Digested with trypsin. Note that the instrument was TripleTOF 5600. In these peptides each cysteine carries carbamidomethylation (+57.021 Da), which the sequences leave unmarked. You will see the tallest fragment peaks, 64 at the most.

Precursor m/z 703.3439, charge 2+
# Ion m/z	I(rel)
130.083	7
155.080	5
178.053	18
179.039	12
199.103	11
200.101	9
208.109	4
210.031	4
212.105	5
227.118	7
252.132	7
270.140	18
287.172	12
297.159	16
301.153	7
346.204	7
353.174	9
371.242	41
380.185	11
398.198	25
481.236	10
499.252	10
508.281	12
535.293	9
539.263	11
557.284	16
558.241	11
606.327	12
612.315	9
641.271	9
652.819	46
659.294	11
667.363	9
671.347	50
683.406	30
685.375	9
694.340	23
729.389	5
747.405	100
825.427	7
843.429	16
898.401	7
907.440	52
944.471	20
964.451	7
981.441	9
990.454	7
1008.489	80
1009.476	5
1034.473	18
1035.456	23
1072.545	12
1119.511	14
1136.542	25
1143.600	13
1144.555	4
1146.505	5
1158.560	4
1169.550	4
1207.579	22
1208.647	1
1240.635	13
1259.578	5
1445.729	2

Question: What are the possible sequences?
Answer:
1. TPAQTCPAATM[+15.9949]IK (firm)

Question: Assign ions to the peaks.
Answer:
y7 747.405
y9 1008.489
y8 907.440
prec-CH4SO²⁺ 671.347
y12²⁺ 652.819
y7-CH4SO 683.406
b4 398.198
y10 1136.542
prec-H2O²⁺ 694.340
y11 1207.579
b3 270.140
y10-NH3 1119.511
y12-CH4SO 1240.635
y10-CH4SO 1072.545
y4 508.281
b5-H2O 481.236
b5 499.252
int AQ 200.101
b6-H2O 641.271
b10-H2O 981.441
b3-H2O 252.132
int AQT 301.153
b9 898.401
y7-H2O 729.389
b11 1146.505
b12 1259.578